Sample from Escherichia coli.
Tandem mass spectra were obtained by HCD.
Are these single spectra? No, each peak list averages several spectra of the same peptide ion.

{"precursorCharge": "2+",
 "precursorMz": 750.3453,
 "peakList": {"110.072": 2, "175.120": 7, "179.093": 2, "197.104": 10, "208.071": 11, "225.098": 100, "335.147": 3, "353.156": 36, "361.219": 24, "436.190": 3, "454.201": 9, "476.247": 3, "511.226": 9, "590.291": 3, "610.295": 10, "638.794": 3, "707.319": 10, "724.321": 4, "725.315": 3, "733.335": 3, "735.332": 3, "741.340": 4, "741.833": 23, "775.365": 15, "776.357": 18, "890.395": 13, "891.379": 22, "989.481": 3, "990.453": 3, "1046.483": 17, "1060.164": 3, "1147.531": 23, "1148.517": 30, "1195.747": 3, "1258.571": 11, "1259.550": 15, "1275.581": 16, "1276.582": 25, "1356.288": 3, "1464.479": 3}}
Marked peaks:
mz,ion
110.072,immonium H
175.120,y1
197.104,a2
225.098,b2
335.147,b3-H2O
353.156,b3
361.219,y3
436.190,b4-H2O
454.201,b4
476.247,y4
511.226,b5
590.291,y5
610.295,b6
707.319,b7-NH3
741.340,prec-H2O^2
741.833,prec-NH3^2
776.357,y7
890.395,y8
1046.483,y10
1147.531,y11
1148.517,y11+i
1258.571,y12-NH3
1275.581,y12
1276.582,y12+i
Possible peptides:
1. SHQTGVNGENN[Deamidated]SVR, good
2. SHQTGVN[Deamidated]GENNSVR, speculative
PTMs: deamidation on N11
Calculated mass: 1498.6760 Da
Species: Escherichia coli
Order taken from the database: S1-H2, G8-E9, S12-V13